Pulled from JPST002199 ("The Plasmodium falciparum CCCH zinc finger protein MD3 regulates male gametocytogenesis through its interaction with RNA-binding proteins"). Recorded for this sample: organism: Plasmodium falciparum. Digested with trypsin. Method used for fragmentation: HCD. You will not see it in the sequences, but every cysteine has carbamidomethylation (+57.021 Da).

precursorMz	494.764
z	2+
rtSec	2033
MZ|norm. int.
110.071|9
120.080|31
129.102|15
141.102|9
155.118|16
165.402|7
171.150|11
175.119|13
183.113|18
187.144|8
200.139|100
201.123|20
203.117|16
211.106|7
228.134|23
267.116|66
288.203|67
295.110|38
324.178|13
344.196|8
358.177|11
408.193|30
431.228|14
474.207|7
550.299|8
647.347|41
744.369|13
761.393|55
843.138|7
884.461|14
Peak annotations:
immonium F	120.08
y1	175.12
a2	200.14
b2-NH3	211.11
b2	228.13
y2	288.20
y5++	324.18
y4	550.30
y5	647.35
y6-NH3	744.37
y6	761.39
Best match: NINPFDIR
Reliability: confident, 99%
Elemental formula: C44H69N13O13
Calculated mass: 987.5138 Da
Explained intensity: 54%
Bond coverage: 5 of 7
Observed mass: 987.513 Da